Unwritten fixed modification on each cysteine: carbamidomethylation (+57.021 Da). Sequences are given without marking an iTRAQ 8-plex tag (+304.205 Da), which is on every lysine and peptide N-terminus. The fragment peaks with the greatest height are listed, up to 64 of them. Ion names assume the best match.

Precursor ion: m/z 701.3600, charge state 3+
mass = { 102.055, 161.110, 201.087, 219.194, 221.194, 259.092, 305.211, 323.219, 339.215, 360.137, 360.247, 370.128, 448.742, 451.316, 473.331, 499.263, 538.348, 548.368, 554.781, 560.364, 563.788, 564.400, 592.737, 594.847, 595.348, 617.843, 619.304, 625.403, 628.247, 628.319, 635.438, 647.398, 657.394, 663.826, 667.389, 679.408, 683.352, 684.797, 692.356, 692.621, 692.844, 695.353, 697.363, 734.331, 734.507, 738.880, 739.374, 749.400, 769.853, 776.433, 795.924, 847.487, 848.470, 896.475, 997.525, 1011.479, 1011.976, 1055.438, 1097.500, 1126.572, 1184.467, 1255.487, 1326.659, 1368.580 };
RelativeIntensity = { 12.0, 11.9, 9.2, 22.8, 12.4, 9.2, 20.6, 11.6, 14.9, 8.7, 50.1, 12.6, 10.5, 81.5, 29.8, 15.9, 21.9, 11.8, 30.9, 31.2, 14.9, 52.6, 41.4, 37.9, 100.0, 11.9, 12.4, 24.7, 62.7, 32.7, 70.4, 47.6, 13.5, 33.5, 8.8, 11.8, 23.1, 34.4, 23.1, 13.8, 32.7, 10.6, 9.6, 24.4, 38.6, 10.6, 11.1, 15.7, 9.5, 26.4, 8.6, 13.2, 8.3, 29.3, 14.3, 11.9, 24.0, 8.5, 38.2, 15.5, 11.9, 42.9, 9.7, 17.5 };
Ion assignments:
451.316,y(1) +K
564.400,y(2) +L
635.438,y(3) +A
734.507,y(4) +V
1184.467,b(8)
1255.487,b(9) +A
1368.580,b(10) +L
695.353,p-18(3+)
102.055,imm E
305.211,cleaved tag
Sequence: CASSDDDEALVALK
Probability correct: 90%
PTMs: only the fixed ones | Mass error: -11.4 ppm | Matched intensity: 23% | Backbone bonds with an ion: 6 of 13 | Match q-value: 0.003

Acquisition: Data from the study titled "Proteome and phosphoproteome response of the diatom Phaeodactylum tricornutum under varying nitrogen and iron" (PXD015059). Origin (species): Phaeodactylum tricornutum. Sample details: material: cells. The digest was prepared with trypsin. MS instrument: LTQ Orbitrap Velos.